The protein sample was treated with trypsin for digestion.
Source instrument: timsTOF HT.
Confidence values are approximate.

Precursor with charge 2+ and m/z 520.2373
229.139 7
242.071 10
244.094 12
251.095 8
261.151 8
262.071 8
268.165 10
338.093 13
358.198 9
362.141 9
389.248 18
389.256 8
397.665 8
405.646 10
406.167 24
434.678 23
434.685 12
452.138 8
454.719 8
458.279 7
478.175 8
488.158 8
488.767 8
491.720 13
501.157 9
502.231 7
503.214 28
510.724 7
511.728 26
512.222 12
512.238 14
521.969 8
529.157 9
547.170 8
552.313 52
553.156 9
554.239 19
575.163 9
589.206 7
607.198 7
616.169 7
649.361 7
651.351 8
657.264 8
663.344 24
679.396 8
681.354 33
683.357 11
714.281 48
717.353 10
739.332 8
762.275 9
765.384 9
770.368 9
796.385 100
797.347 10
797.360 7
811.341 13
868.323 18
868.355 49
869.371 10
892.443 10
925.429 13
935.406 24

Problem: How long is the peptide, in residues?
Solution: 8 residues.

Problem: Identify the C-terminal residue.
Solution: R, that is, arginine.

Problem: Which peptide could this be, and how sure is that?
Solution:
1. NEDEYTIR: firm

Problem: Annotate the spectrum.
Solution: b2 at 244.094, y3 at 389.248, b4 at 488.158, p-NH3^2 at 511.728, y4 at 552.313, y5-H2O at 663.344, y5 at 681.354, y6 at 796.385, y7 at 925.429

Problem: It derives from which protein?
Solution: TIGR04255 family protein (NEF87_004420, A0ABY6HX96), residues 183 to 190.

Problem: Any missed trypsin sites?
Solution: None.

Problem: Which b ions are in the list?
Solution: b2 and b4.